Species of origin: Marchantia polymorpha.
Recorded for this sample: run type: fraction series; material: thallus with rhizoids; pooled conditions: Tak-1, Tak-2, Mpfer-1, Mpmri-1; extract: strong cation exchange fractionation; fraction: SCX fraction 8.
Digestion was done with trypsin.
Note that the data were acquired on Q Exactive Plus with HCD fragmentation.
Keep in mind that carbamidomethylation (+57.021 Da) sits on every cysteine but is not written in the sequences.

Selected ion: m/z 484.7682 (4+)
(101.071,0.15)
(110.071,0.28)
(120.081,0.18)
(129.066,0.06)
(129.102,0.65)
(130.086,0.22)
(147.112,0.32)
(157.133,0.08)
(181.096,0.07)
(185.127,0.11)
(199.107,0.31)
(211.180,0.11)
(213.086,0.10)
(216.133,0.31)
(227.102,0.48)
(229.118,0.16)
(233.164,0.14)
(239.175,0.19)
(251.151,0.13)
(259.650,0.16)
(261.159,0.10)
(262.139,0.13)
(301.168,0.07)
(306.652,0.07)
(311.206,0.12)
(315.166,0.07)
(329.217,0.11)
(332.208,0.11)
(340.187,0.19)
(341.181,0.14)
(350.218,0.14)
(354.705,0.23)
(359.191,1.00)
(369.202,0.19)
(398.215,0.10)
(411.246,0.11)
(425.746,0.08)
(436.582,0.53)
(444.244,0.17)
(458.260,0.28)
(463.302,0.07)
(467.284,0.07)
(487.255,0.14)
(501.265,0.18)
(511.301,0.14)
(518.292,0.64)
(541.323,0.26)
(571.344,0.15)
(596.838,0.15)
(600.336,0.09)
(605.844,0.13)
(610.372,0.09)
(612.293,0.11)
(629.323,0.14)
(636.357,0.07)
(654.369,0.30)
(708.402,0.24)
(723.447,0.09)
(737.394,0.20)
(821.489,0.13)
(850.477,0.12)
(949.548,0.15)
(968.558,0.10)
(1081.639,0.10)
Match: SKLDGQPELFIHIVPDK
P(correct): 99%
Elemental formula: C89H142N22O26
Bonds covered: 15 of 16
Precursor neutral mass: 1935.044 Da
Order not fixed by the main ion series: S1-K2
Peaks accounted for: 101.071 [Imm-Q] | 110.071 [Imm-H] | 120.081 [Imm-F] | 129.102 [y1-H2O] | 130.086 [y1-NH3] | 147.112 [y1] | 199.107 [b2-NH3] | 213.086 [internal PD] | 216.133 [b2] | 227.102 [internal PE] | 229.118 [internal LD] | 233.164 [internal LF-CO] | 251.151 [internal IH] | 261.159 [internal LF] | 262.139 [y2] | 306.652 [b6-NH3(2+)] | 311.206 [b3-H2O] | 315.166 [b6(2+)] | 329.217 [b3] | 340.187 [internal PEL] | 341.181 [y3-H2O] | 350.218 [internal HIV] | 354.705 [y6(2+)] | 359.191 [y3] | 398.215 [internal FIH] | 411.246 [y7(2+)] | 436.582 [y11(3+)] | 444.244 [b4] | 458.260 [y4] | 463.302 [internal IHIV] | 487.255 [internal PELF] | 501.265 [b5] | 511.301 [internal LFIH] | 541.323 [y9(2+)] | 571.344 [y5] | 596.838 [y10-H2O(2+)] | 600.336 [internal PELFI] | 605.844 [y10(2+)] | 612.293 [b6-NH3] | 629.323 [b6] | 654.369 [y11(2+)] | 708.402 [y6] | 737.394 [internal PELFIH] | 821.489 [y7] | 968.558 [y8] | 1081.639 [y9]